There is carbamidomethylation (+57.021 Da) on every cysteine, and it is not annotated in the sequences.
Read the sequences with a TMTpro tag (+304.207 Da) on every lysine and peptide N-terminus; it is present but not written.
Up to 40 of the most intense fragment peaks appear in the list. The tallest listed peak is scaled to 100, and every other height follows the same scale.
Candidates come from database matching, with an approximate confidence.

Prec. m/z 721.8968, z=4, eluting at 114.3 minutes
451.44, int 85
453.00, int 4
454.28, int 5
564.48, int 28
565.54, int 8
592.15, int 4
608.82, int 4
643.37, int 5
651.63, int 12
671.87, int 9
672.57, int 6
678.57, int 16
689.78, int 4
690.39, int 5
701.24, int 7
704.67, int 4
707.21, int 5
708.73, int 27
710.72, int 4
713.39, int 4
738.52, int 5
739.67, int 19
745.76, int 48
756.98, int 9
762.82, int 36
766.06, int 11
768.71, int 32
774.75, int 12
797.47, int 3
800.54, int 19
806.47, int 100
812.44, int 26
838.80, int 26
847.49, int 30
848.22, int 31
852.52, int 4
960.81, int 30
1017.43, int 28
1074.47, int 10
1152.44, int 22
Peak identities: 451.44 y1; 564.48 y2; 651.63 y3; 671.87 b9++; 738.52 y4; 756.98 b11-H2O++; 766.06 b11++; 838.80 b12-H2O++; 847.49 b12++; 852.52 y5; 960.81 b14++; 1017.43 b15++; 1074.47 b16++
ID: EMDIVVHTLSTYPELNSSIK 0.99
Modified residues: only the fixed ones | Error: +1.1 ppm | Intensity explained: 38% | Backbone bonds with an ion: 9 of 19 | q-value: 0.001 | Neutral mass: 2883.558 Da | Residues whose order the peaks leave open: E1-L9, S10-T11, P13-E14

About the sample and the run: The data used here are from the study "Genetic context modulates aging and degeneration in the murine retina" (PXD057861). The sample was sourced from Mus musculus. Protease used: trypsin. Fragmentation by CID; spectra measured on Orbitrap Eclipse. Expect fragment mass errors of up to 0.5 m/z.